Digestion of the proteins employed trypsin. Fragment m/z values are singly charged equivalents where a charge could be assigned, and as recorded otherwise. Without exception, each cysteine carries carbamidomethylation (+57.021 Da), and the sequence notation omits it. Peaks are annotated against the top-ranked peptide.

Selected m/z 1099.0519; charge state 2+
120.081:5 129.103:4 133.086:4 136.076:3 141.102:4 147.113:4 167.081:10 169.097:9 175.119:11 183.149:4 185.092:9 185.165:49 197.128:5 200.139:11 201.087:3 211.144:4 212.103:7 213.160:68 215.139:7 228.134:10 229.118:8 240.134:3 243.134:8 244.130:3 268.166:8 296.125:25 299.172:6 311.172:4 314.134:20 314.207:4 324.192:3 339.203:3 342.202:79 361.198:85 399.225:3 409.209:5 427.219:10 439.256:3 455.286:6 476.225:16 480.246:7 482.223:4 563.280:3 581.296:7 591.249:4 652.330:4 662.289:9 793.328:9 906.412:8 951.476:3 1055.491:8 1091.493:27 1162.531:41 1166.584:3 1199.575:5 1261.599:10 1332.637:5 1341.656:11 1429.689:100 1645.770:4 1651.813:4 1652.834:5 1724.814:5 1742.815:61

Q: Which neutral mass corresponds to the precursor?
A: From (m/z − 1.00728) × 2 we get 2196.089 Da.

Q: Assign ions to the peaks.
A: {"175.12": "y1 +R", "361.20": "y2 +W", "476.23": "y3 +D", "591.25": "y4 +D", "662.29": "y5 +A", "793.33": "y6 +M", "906.41": "y7 +L", "1091.49": "y9 +GQ", "1162.53": "y10 +A", "1261.60": "y11 +V", "1332.64": "y12 +A", "1429.69": "y13 +P", "1645.77": "y15 +SE", "1742.82": "y16 +P", "213.16": "b2 +IV", "342.20": "b3 +E", "455.29": "b4 +L", "1724.81": "y16-H2O", "324.19": "b3-H2O", "185.17": "a2", "314.21": "a3", "141.10": "int(PA-CO)", "167.08": "int(PS-H2O)", "169.10": "int(PA)", "183.15": "int(LP-CO)", "185.09": "int(PS)", "211.14": "int(LP)", "215.14": "int(EL-CO)", "228.13": "int(VAG)", "229.12": "int(VE)", "243.13": "int(EL)", "268.17": "int(PAV)", "296.13": "int(PSE-H2O)", "299.17": "int(GQL)", "314.13": "int(PSE)", "339.20": "int(PAVA)", "427.22": "int(ELPS)", "439.26": "int(VELP)", "482.22": "int(PSEPA)", "581.30": "int(PSEPAV)"}

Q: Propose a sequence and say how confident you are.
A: IVELPSEPAVAGQLMADDWR (0.99)

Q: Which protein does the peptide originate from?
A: RNA polymerase II-associated protein 3 (LOC118266110, A0A9R0DQH2, Spodoptera frugiperda), residues 263 to 282 (other genes whose proteins hold it: 2).

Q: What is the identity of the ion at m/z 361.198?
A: At m/z 361.198: y2, corresponding to the last 2 residues (WR), charge 1+.

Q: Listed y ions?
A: y1, y2, y3, y4, y5, y6, y7, y9, y10, y11, y12, y13, y15 and y16.